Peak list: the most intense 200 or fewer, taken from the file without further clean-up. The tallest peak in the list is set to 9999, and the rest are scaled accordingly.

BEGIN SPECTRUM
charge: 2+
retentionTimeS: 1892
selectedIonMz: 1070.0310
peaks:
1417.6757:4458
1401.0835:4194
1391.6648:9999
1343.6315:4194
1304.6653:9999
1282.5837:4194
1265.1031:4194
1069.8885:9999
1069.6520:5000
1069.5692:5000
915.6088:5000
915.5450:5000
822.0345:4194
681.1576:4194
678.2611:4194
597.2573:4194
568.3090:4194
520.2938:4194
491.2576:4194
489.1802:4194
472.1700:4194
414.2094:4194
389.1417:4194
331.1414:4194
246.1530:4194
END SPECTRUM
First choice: VVGTYVESPLC(cam)WAVSTGASR
Confidence: 0.60
Fragment assignments:
mz,ion
491.2576,y(5)+
1304.6653,y(12)+
1391.6648,b(12)+

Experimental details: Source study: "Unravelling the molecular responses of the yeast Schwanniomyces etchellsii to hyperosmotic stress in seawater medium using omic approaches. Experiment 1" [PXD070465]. Cells lysed, protein cleaned on 1D SDS-PAGE gel, trypsin digestion; nanoLC C18, 45 min gradient, TripleTOF 6600plus in SWATH mode, spectral library from gel slices. Sample conditions: organism: Schwanniomyces etchellsii; strain: CECT 11406; material: yeast cells. The digest was prepared with trypsin. Note that the instrument was TripleTOF 6600+.